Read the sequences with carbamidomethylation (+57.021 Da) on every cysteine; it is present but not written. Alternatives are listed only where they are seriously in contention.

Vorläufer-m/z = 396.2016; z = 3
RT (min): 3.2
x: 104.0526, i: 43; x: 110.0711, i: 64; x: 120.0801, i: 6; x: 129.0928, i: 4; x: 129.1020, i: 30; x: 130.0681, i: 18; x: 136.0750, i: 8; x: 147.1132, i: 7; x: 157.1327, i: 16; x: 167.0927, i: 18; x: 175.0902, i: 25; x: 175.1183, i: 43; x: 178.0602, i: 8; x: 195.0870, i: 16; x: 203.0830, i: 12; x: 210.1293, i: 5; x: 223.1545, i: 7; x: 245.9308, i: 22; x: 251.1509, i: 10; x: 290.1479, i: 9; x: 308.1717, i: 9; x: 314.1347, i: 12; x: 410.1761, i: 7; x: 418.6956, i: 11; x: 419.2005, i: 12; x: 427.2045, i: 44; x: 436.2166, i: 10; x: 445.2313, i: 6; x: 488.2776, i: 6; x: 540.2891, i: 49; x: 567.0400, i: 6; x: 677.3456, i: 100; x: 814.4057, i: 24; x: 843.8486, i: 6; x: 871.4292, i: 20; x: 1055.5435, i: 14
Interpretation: MAIGHHIHDR, secure
PTMs: none | Elemental formula: C50H79N19O13S | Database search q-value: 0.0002 | Measured neutral mass: 1185.583 Da
Matched peaks:
104.0526	immonium M
110.0711	immonium H
167.0927	GH-CO internal
175.0902	a2
175.1183	y1
195.0870	GH internal
203.0830	b2
223.1545	HI-CO internal
251.1509	HI internal
290.1479	y2
308.1717	IGH internal
410.1761	y3-NH3
427.2045	y3
436.2166	y7^2+
445.2313	IGHH internal
540.2891	y4
677.3456	y5
814.4057	y6
871.4292	y7
1055.5435	y9

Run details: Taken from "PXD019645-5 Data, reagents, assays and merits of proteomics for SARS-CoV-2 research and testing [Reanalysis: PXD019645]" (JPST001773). Protein digestion was performed with trypsin. Instrument of acquisition: Orbitrap Fusion Lumos.